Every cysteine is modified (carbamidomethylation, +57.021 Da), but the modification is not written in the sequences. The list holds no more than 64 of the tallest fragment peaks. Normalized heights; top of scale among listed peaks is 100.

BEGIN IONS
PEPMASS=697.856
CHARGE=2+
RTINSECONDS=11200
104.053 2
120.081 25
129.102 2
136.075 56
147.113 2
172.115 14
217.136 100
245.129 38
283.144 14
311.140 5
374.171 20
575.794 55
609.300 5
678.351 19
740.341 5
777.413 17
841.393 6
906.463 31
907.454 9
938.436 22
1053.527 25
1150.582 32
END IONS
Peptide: MIPFEVGMTLEK (prob. 99%)
Calculated monoisotopic mass: 1393.6985 Da
Explained intensity: 73%
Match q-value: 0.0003
Source protein: DNA polymerase III subunit alpha (dnaEA, Q88MG5)
Protein's organism: Pseudomonas putida
Neutral mass: 1393.697 Da
Residues whose order the peaks leave open: M1-I2, G7-E11
Peak assignments:
imm M	104.053
imm F	120.081
y1-H2O	129.102
y1	147.113
a2	217.136
b2	245.129
internal-PFE	374.171
y10++	575.794
y6	678.351
y7	777.413
y8	906.463
y9	1053.527
y10	1150.582
Probable second peptide in the scan: YFVNTTFNYPTMAEAYR [z=3] - b2 311.140, y5 609.300, y6 740.341, y7 841.393, y8 938.436

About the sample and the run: The sample is from Pseudomonas putida KT2440. Sample conditions: strain: PaW85 (KT2440 isogenic); material: whole cells; genotype: wild type; medium: M9 glucose + casamino acids; time: mid-log phase. The digesting enzyme was trypsin. These spectra were measured on LTQ Orbitrap XL.